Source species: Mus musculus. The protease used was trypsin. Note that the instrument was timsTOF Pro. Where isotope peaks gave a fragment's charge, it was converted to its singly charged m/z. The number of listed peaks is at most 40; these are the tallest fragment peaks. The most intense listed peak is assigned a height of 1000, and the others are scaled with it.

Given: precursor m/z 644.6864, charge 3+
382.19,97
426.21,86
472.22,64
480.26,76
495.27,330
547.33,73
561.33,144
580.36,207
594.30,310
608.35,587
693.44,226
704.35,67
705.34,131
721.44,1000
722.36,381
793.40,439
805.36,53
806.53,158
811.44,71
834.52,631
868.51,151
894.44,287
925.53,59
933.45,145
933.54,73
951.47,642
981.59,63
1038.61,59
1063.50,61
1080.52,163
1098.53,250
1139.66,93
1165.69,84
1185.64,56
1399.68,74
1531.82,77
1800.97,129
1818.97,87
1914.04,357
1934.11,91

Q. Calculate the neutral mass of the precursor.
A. 1931.037 Da, found by subtracting 1.00728 from the m/z and multiplying the difference by 3.

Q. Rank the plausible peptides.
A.
1. LPFHLILFGTAQNFWK (firm, 99%)

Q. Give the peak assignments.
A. 382.19 internal PFH, 480.26 y3+, 495.27 b4+, 561.33 b10-H2O++, 580.36 a5+, 594.30 y4+, 608.35 b5+, 693.44 a6+, 705.34 y5-NH3+, 721.44 b6+, 722.36 y5+, 793.40 y6+, 806.53 a7+, 834.52 b7+, 894.44 y7+, 933.45 y8-H2O+, 951.47 y8+, 981.59 b8+, 1038.61 b9+, 1080.52 y9-H2O+, 1098.53 y9+, 1139.66 b10+, 1800.97 y15-H2O+, 1818.97 y15+